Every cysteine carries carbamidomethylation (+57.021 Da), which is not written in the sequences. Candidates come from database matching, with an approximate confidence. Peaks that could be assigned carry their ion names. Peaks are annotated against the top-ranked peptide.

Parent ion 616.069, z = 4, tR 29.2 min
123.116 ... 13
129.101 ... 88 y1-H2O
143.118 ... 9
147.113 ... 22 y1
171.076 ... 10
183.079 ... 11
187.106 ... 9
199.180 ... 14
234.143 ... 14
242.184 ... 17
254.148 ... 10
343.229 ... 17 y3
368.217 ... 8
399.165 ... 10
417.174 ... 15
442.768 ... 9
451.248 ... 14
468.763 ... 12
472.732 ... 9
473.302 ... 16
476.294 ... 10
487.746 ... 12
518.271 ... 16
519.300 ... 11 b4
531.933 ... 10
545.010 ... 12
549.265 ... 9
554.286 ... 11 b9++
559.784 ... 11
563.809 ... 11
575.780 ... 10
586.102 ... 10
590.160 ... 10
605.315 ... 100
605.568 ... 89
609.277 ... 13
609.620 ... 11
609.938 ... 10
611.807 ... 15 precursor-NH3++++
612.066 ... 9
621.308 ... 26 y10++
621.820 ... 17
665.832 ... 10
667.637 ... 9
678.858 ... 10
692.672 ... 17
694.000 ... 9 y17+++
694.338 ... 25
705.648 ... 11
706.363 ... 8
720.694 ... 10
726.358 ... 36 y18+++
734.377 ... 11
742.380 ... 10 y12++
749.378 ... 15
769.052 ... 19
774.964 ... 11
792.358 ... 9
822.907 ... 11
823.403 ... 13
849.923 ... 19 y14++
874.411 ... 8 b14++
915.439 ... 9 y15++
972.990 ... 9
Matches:
1. IK[Carbamyl]PHLMSQELPEDWDKQPVK (confidence 15%)
2. [Carbamyl]-IKPHLMSQELPEDWDKQPVK (confidence 15%)
These differ only in where the modification sits.
Precursor neutral mass: 2460.247 Da

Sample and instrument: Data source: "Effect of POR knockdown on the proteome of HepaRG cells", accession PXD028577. The sample material stems from Homo sapiens. The sample: strain: HepaRG; material: differentiated HepaRG cells. The digesting enzyme was trypsin. Instrument used: 6550 iFunnel Q-TOF LC/MS.